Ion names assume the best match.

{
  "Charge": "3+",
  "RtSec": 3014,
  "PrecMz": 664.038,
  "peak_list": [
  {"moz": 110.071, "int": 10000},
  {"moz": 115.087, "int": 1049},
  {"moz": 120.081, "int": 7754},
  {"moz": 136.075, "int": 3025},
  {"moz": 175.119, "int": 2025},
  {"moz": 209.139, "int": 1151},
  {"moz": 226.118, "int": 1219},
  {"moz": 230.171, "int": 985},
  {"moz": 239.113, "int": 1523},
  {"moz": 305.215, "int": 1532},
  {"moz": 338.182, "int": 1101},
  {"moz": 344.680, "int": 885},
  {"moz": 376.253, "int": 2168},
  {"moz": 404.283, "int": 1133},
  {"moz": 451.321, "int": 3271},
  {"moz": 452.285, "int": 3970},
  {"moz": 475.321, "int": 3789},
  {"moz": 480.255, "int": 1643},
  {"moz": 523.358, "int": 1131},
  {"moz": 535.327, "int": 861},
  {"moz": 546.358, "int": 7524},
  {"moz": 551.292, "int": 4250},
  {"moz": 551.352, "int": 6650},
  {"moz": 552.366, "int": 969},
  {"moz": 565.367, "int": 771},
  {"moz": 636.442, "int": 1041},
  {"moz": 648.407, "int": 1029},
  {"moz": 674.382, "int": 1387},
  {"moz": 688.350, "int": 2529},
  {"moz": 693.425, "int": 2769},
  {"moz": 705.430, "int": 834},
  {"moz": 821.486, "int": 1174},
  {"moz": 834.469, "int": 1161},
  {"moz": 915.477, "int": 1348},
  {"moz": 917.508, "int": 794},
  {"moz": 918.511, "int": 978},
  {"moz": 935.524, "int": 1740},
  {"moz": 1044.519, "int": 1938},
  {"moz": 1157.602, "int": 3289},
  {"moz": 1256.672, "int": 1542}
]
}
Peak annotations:
451.321,y1 +K[TMTpro]
552.366,y2 +T
404.283,b1 +[TMTpro]-V
535.327,b2 +M
648.407,b3 +L
705.430,b4 +G
834.469,b5 +E
935.524,b6 +T
917.508,b6-H2O
305.215,whole tag
Peptide candidates:
  [TMTpro]-VMLGETVSSETTK[TMTpro]	fairly confident
Explained intensity: 14% | Bond coverage: 8 of 12 | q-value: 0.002 | Protein match: E3 ubiquitin-protein ligase E3D (UBE3D, Q7Z6J8) | Position in protein: 214-226 | Measured neutral mass: 1989.092 Da | Residues the ladder does not order: V7-T11

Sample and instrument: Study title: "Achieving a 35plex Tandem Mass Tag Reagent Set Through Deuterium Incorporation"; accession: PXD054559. Biological source: Homo sapiens. Conditions of this sample: material: cells. Digestion: trypsin. These are HCD spectra.